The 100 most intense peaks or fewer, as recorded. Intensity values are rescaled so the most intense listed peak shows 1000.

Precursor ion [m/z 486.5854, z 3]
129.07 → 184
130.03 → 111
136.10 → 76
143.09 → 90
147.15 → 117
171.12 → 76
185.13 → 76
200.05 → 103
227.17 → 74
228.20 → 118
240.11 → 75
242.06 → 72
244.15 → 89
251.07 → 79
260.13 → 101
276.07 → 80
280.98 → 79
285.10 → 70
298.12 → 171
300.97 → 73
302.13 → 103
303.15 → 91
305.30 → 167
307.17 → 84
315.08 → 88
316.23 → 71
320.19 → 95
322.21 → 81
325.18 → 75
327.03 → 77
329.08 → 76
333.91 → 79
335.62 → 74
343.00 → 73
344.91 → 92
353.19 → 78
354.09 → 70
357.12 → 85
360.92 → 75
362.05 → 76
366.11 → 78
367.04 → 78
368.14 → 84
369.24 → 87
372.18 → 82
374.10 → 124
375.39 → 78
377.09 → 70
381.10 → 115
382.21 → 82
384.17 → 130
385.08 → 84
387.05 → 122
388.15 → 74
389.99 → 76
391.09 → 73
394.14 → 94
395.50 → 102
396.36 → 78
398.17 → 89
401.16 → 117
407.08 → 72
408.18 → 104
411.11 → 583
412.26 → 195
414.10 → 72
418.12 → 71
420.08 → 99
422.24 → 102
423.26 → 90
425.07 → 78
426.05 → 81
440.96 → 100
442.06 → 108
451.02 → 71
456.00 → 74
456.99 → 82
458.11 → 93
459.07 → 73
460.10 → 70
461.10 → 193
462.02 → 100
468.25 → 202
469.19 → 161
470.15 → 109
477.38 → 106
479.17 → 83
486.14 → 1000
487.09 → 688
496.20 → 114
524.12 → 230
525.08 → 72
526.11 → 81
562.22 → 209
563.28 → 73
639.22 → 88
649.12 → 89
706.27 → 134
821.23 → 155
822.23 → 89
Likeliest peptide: LC(cam)HIIDGSTSNLK (high, 99%)
PTMs: carbamidomethylation on C2 | Intensity explained: 20% | Measured neutral mass: 1456.734 Da | Stretches of unproven order: L1-I4, L12-K13
Fragment assignments: 260.13 is y2, 374.10 is y3, 461.10 is y4, 562.22 is y5, 325.18 is y6^2, 706.27 is y7, 821.23 is y8, 524.12 is b4, 129.07 is y1-H2O, 242.06 is y2-H2O, 357.12 is y3-NH3, 411.11 is b3 or y8^2, 525.08 is b4 iso1, 563.28 is y5 iso1, 822.23 is y8 iso1

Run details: Material from Plasmodium berghei anka was analysed. The study examines how the guanylyl cyclase GCα is regulated in Plasmodium berghei, identifying membrane cofactors UGO and SLF needed for schizont egress and gametocyte stimulation. Co-immunoprecipitations from purified gametocytes were analysed by mass spectrometry to find GCα interaction partners. Conditions of this sample: strain: ANKA; material: purified gametocytes; extract: co-immunoprecipitation, on-bead trypsin digest. MS/MS acquired on Orbitrap Fusion Lumos. Low-resolution MS/MS; allow 0.5 m/z on fragment masses.